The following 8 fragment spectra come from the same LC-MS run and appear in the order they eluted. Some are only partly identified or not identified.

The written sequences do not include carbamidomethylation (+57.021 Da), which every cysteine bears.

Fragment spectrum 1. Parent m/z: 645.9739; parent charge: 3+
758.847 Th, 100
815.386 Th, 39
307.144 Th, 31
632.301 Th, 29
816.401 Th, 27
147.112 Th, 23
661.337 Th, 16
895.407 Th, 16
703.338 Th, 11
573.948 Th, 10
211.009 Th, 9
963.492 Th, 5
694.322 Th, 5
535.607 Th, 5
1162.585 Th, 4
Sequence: SEDREERAETIAELCK
Certainty: fairly confident
Other contenders: -
Modified residues: only the fixed ones; Formula: C77H130N24O32S; Taxon: Pseudomonas putida
Peak annotations: 147.112 y1; 307.144 y2; 963.492 y8; 535.607 y13^3; 573.948 y14^3; 694.322 b12^2; 758.847 b13^2; 815.386 b14^2; 895.407 b15^2

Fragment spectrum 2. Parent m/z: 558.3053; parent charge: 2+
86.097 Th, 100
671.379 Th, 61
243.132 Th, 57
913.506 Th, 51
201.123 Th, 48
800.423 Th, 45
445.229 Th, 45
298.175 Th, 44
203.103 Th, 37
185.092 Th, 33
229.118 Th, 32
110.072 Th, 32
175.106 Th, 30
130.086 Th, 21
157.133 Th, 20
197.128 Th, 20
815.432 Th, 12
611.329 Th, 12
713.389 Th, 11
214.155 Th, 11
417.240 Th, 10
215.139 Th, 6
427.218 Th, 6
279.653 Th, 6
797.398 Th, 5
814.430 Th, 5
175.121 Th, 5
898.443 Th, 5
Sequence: TTLEIPASQR
Certainty: confident
Other contenders: -
Modified residues: none; Formula: C47H82N14O17; Taxon: Pseudomonas putida
Peak annotations: 175.121 y1; 279.653 y5^2; 671.379 y6; 800.423 y7; 913.506 y8; 203.103 b2; 445.229 b4; 185.092 b2-H2O; 298.175 b3-H2O; 427.218 b4-H2O; 175.106 a2; 197.128 internal TL-H2O; 215.139 internal TL; 243.132 internal LE; 86.097 imm. L/I

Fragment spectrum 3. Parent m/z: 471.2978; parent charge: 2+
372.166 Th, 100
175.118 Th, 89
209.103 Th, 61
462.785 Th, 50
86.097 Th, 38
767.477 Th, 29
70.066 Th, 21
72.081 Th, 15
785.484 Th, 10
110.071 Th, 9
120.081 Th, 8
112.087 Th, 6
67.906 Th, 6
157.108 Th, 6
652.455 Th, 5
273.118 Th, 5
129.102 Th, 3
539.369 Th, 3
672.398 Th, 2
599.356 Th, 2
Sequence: RLLGVLDR
Certainty: confident
Other contenders: -
Modified residues: none; Formula: C41H76N14O11; Taxon: Pseudomonas putida
Peak annotations: 175.118 y1; 672.398 y6; 785.484 y7; 539.369 b5; 652.455 b6; 767.477 b7; 157.108 y1-H2O; 273.118 y2-NH3; 462.785 prec-NH3^2; 72.081 imm. V; 86.097 imm. L/I; 112.087 imm. R-NH3

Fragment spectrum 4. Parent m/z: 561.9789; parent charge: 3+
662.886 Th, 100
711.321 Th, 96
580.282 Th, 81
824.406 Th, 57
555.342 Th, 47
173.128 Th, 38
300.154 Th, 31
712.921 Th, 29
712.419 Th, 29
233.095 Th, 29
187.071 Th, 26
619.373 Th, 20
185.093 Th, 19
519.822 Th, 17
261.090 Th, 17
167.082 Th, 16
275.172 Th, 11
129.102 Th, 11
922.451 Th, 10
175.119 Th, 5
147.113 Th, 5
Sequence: EMVSQALRPGIGAVGAK
Certainty: fairly confident
Other contenders: -
Modified residues: none; Formula: C72H126N22O22S; Taxon: Pseudomonas putida
Peak annotations: 147.113 y1; 275.172 y3; 519.822 y11^2; 555.342 y12^2; 619.373 y13^2; 662.886 y14^2; 712.419 y15^2; 261.090 b2; 129.102 y1-H2O; 233.095 a2; 712.921 y15^2 M+1

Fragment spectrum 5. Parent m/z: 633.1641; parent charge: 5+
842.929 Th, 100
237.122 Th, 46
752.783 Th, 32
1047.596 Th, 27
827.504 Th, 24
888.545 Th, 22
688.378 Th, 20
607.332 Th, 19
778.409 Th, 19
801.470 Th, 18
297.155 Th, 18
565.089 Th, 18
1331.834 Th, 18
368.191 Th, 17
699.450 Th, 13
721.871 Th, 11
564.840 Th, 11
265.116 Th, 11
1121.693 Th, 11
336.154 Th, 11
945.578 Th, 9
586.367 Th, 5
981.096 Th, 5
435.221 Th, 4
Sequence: TYAVVATAEPAQAIAASSKPLPITLTAHLKK
Certainty: tentative
Other contenders: -
Peak annotations: 1121.693 y10; 1331.834 y12; 888.545 y17^2; 752.783 y22^3; 265.116 b2; 336.154 b3; 435.221 b4; 237.122 a2; 297.155 internal PAQ; 368.191 internal PAQA

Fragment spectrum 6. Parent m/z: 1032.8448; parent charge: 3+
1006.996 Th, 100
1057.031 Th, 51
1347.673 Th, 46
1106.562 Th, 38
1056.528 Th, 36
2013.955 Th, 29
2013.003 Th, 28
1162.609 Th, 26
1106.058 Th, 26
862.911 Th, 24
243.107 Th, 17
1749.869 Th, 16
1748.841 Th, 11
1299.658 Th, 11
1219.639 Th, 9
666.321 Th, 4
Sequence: NAGADACLLVVPYYNKPTQEGLYQHFK
Certainty: tentative
Other contenders: -
Peak annotations: 1347.673 y11; 2013.003 y16; 1006.996 y16^2; 1056.528 y17^2; 1106.058 y18^2; 1162.609 y19^2; 243.107 b3; 1749.869 b16; 666.321 internal PYYNK; 1057.031 y17^2 M+1; 1106.562 y18^2 M+1

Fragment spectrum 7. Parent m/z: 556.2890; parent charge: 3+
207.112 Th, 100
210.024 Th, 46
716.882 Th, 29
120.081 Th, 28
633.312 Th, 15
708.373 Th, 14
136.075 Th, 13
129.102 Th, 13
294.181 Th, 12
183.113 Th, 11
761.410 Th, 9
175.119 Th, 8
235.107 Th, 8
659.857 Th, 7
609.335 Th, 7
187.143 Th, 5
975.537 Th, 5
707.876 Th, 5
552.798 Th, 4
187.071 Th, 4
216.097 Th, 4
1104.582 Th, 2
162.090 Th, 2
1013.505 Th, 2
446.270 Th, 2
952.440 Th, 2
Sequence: SFNTLETLKNAMAAR
Certainty: confident
Other contenders: -
Modified residues: none; Formula: C71H119N21O23S
Peak annotations: 175.119 y1; 633.312 y6; 761.410 y7; 975.537 y9; 1104.582 y10; 552.798 y10^2; 609.335 y11^2; 659.857 y12^2; 716.882 y13^2; 235.107 b2; 707.876 y13-H2O^2; 708.373 y13-NH3^2; 207.112 a2; 216.097 internal NT; 120.081 imm. F

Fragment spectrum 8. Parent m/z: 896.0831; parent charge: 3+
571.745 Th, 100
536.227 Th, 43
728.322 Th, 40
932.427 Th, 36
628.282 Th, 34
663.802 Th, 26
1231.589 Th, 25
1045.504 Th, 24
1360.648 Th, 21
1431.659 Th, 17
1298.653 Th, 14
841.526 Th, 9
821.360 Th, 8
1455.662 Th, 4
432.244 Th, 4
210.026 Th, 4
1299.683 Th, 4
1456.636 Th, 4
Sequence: MRAHCESAQALAEWLEQQDGVEK
Certainty: fairly confident
Other contenders: -
Modified residues: only the fixed ones; Formula: C112H176N34O39S2; Taxon: Pseudomonas putida
Peak annotations: 432.244 y4; 932.427 y8; 1045.504 y9; 1231.589 y10; 1360.648 y11; 1431.659 y12; 536.227 b9^2; 571.745 b10^2; 628.282 b11^2; 663.802 b12^2; 1455.662 b13; 728.322 b13^2; 821.360 b14^2

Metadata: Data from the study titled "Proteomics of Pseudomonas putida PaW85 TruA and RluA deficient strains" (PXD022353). Organism(s): Pseudomonas putida KT2440. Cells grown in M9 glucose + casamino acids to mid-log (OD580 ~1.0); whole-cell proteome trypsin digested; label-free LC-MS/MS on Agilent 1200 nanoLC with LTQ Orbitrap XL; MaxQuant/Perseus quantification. The peptides come from proteins digested with trypsin. Acquired on LTQ Orbitrap XL.